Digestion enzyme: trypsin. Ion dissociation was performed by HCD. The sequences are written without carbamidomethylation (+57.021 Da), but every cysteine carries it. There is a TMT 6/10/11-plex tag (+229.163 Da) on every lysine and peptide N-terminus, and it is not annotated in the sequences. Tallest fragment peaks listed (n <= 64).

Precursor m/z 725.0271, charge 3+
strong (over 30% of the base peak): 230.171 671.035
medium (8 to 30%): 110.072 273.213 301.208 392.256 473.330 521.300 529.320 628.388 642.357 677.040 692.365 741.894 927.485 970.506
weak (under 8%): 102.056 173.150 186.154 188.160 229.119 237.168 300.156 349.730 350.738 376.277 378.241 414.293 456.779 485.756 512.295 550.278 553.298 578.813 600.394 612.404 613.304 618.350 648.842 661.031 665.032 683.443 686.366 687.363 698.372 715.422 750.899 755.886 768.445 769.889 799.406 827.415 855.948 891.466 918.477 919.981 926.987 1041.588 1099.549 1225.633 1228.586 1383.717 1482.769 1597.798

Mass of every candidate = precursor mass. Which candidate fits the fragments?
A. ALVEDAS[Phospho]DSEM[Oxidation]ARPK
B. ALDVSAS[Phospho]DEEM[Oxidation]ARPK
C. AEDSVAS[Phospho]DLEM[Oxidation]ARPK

The answer is B. Matched b and y ions stand at 6 for A, 10 for B and 5 for C.

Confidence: highly likely
Alternatives: ALDVS[Phospho]ASDEEM[Oxidation]ARPK - less likely
Annotation (best match): 376.277: y1 | 473.330: y2 | 237.168: y2++ | 350.738: y4++ | 553.298: y7++ | 301.208: b1 | 414.293: b2 | 529.320: b3 | 628.388: b4 | 715.422: b5 | 612.404: y3-NH3 | 683.443: y4-NH3 | 1041.588: y7-CH4SO | 521.300: y7-CH4SO++ | 768.445: b6-H2O | 970.506: b8-H3PO4 | 1099.549: b9-H3PO4 | 1228.586: b10-H3PO4 | 273.213: a1 | 600.394: a4 | 692.365: p-H3PO4+++ | 102.056: Imm-E | 230.171: intact tag